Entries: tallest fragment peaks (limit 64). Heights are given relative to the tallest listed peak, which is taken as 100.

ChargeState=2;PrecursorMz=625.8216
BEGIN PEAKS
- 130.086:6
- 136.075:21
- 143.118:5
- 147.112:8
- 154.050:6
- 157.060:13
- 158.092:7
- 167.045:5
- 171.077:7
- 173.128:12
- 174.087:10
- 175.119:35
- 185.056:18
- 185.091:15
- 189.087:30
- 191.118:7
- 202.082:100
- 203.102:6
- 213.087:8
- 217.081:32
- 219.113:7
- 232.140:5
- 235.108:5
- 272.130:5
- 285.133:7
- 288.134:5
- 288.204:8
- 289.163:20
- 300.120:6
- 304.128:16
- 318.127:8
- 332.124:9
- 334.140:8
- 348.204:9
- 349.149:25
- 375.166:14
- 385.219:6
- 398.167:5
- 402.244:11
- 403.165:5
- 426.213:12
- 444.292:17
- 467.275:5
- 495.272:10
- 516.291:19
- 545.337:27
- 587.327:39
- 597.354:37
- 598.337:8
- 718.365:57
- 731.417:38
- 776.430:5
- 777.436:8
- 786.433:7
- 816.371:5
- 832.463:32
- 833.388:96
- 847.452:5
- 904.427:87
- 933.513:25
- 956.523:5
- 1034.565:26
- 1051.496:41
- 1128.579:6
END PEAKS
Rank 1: SETTTWTGVIR [0.99]
PTMs: none
Calculated mass: 1249.6303 Da
Backbone bonds with an ion: 8 of 10
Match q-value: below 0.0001
Organism: Cupriavidus metallidurans
Order not fixed by the main ion series: S1-E2, G8-V9
Ions assigned: y1 (175.119) | y2 (288.204) | y4 (444.292) | y5 (545.337) | y6 (731.417) | y7 (832.463) | y8 (933.513) | y9 (1034.565) | b2 (217.081) | b3 (318.127) | y1-17 (158.092) | b3-18 (300.120) | a2 (189.087)

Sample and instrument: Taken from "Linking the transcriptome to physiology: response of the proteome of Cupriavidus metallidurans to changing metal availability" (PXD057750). Sample: Cupriavidus metallidurans CH34. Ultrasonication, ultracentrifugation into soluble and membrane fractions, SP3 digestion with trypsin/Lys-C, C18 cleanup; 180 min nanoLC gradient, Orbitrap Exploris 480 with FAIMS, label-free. Sample details: medium: Tris-buffered mineral salt medium with sodium gluconate. The peptides result from digestion with trypsin. The spectra come from Orbitrap Exploris 480, and fragmentation was by HCD.